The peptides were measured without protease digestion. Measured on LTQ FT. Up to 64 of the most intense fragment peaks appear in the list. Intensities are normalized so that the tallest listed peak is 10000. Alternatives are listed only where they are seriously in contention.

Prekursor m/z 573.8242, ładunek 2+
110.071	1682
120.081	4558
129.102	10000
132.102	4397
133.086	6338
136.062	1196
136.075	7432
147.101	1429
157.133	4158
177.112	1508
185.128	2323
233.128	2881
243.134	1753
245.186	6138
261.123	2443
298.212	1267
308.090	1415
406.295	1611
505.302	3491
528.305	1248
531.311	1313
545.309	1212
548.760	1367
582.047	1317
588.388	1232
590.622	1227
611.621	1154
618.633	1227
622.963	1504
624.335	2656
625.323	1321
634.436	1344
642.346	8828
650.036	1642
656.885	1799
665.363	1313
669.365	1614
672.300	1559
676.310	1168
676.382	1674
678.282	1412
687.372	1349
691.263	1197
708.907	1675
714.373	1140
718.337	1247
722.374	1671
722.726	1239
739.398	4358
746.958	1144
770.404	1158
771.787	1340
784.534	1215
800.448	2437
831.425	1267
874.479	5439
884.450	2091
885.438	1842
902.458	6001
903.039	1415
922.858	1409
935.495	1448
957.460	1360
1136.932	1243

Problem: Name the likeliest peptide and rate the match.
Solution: ALLETNPYLL
Certainty: very strong
Runners-up: none in contention

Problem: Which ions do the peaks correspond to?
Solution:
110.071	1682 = n/a
120.081	4558 = n/a
129.102	10000 = n/a
132.102	4397 = y1
133.086	6338 = n/a
136.062	1196 = n/a
136.075	7432 = imm(Y)
147.101	1429 = n/a
157.133	4158 = a2
177.112	1508 = n/a
185.128	2323 = b2
233.128	2881 = PY-CO internal
243.134	1753 = LE internal
245.186	6138 = y2
261.123	2443 = PY internal
298.212	1267 = b3
308.090	1415 = n/a
406.295	1611 = n/a
505.302	3491 = y4
528.305	1248 = b5
531.311	1313 = n/a
545.309	1212 = n/a
548.760	1367 = n/a
582.047	1317 = n/a
588.388	1232 = n/a
590.622	1227 = n/a
611.621	1154 = n/a
618.633	1227 = n/a
622.963	1504 = n/a
624.335	2656 = b6-H2O
625.323	1321 = b6-NH3
634.436	1344 = n/a
642.346	8828 = b6
650.036	1642 = n/a
656.885	1799 = n/a
665.363	1313 = n/a
669.365	1614 = n/a
672.300	1559 = n/a
676.310	1168 = n/a
676.382	1674 = n/a
678.282	1412 = n/a
687.372	1349 = n/a
691.263	1197 = n/a
708.907	1675 = n/a
714.373	1140 = n/a
718.337	1247 = n/a
722.374	1671 = b7-NH3
722.726	1239 = n/a
739.398	4358 = b7
746.958	1144 = n/a
770.404	1158 = n/a
771.787	1340 = n/a
784.534	1215 = n/a
800.448	2437 = n/a
831.425	1267 = y7-H2O
874.479	5439 = n/a
884.450	2091 = b8-H2O
885.438	1842 = b8-NH3
902.458	6001 = b8
903.039	1415 = n/a
922.858	1409 = n/a
935.495	1448 = n/a
957.460	1360 = n/a
1136.932	1243 = n/a

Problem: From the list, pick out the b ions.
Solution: b2, b3, b5, b6, b7 and b8.

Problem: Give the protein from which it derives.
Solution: Putative lipid scramblase CLPTM1 (CLPTM1, O96005), residues 348 to 357.

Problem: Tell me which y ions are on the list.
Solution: y1, y2 and y4.